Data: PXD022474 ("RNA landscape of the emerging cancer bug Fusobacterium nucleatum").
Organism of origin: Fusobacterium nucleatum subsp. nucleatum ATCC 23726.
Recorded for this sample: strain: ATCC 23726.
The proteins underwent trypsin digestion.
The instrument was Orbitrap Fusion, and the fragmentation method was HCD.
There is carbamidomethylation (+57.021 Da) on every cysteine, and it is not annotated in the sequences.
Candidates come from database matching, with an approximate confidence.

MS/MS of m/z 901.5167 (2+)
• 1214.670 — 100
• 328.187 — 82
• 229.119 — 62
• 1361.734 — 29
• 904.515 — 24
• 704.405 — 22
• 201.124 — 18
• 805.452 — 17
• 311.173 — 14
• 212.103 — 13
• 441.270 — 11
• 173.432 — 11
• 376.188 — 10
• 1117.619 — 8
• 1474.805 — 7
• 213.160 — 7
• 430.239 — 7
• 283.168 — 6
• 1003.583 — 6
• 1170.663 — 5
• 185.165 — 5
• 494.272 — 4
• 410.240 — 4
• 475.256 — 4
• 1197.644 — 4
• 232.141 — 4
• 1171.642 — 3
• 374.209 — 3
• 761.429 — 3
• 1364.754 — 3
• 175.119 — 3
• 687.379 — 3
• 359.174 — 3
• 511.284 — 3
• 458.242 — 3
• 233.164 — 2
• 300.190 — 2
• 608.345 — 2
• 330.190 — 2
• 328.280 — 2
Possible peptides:
  DLVIFPNVVTPIYVGR [0.99]
Mods: none
Elemental formula: C86H136N20O22
Intensity explained: 85%
Bond coverage: 12 of 15
Protein: Lon protease (lon, Q8RHK0)
Peak labels: 175.119 y1; 185.165 int(LV-CO); 201.124 a2; 212.103 int(PN); 213.160 int(LV); 229.119 b2; 232.141 y2; 300.190 a3; 328.187 b3; 410.240 int(PNVV); 441.270 b4; 475.256 int(TPIY); 494.272 y4; 511.284 int(PNVVT); 687.379 y6-NH3; 704.405 y6; 805.452 y7; 904.515 y8; 1003.583 y9; 1117.619 y10; 1197.644 y11-NH3; 1214.670 y11; 1361.734 y12; 1474.805 y13